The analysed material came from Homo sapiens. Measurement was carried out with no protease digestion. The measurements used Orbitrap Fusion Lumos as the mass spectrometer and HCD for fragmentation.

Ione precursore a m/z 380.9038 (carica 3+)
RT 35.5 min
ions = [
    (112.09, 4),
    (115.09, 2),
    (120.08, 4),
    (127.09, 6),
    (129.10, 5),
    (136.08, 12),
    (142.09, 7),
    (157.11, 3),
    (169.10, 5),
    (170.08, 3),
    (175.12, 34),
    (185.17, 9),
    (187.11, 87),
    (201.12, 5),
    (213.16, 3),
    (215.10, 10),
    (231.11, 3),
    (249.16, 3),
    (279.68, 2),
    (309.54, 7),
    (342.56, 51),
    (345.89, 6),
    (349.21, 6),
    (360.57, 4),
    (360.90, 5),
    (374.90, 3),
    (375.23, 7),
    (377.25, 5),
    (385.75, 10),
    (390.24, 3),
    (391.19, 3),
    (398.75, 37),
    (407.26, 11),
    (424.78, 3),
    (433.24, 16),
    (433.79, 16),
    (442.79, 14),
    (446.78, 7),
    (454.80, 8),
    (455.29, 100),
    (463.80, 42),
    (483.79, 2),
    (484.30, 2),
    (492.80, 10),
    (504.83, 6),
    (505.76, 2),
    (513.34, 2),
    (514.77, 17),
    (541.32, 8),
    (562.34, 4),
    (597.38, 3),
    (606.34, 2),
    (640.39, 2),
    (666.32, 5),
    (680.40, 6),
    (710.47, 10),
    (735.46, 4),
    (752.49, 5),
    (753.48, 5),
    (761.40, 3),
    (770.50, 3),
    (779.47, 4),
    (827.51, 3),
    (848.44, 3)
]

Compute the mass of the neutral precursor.
1139.690 Da, i.e. (m/z − 1.00728) × 3.

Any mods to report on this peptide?
No, nothing to report.

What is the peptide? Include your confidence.
DVLVRNLRR
Match confidence: 99%

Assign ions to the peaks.
y1: 175.12
y4²⁺: 279.68
y6²⁺: 407.26
y7²⁺: 463.80
y7³⁺: 309.54
y8²⁺: 513.34
y8³⁺: 342.56
b2: 215.10
b8²⁺: 483.79
y1-H2O: 157.11
y4-NH3: 541.32
y5-NH3²⁺: 349.21
y6-NH3²⁺: 398.75
y7-NH3²⁺: 455.29
y8-NH3²⁺: 504.83
a2: 187.11
prec-H2O³⁺: 374.90
prec-NH3³⁺: 375.23
internal VL-CO: 185.17
internal VL: 213.16
R-NH3 immonium: 112.09
b8²⁺ iso1: 484.30